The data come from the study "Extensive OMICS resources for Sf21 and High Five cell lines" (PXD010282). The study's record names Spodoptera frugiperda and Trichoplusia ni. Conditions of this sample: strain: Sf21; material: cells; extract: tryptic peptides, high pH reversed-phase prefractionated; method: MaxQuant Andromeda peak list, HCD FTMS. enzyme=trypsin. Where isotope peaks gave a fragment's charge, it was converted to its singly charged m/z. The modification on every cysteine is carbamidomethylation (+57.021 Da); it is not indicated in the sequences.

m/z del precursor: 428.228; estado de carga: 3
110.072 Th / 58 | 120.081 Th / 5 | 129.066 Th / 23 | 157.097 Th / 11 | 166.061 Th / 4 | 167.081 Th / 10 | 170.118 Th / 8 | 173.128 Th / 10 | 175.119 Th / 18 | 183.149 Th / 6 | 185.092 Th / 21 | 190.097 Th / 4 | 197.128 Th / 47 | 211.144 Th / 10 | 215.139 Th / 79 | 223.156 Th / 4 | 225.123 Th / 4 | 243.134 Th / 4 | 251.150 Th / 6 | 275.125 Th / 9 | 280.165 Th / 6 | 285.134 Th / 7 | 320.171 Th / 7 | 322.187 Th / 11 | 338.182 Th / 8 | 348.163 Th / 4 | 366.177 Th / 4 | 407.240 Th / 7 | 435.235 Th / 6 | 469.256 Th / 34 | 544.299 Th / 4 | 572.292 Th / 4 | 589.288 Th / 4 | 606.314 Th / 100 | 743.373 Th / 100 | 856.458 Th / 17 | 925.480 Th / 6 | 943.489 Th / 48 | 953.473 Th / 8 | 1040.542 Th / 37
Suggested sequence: EIPSIHHFFR
Chance of being right: 99%
Runners-up: n/a
Formula: C61H87N17O14; Explained intensity: 83%; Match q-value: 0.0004; Precursor neutral mass: 1281.662 Da; Order not shown by the fragments: E1-I2
Peak annotations: 110.07 = Imm-H | 120.08 = Imm-F | 157.10 = internal PS-CO | 167.08 = internal PS-H2O | 175.12 = y1 | 183.15 = internal IP-CO | 185.09 = internal PS | 211.14 = internal IP | 215.14 = a2 | 223.16 = internal IH-CO | 225.12 = b2-H2O | 243.13 = b2 | 251.15 = internal IH | 275.13 = internal HH | 285.13 = internal HF | 320.17 = internal SIH-H2O | 322.19 = y2 | 338.18 = internal SIH | 435.24 = internal PSIH | 469.26 = y3 | 572.29 = internal PSIHH | 589.29 = y4-NH3 | 606.31 = y4 | 743.37 = y5 | 856.46 = y6 | 925.48 = y7-H2O | 943.49 = y7 | 1040.54 = y8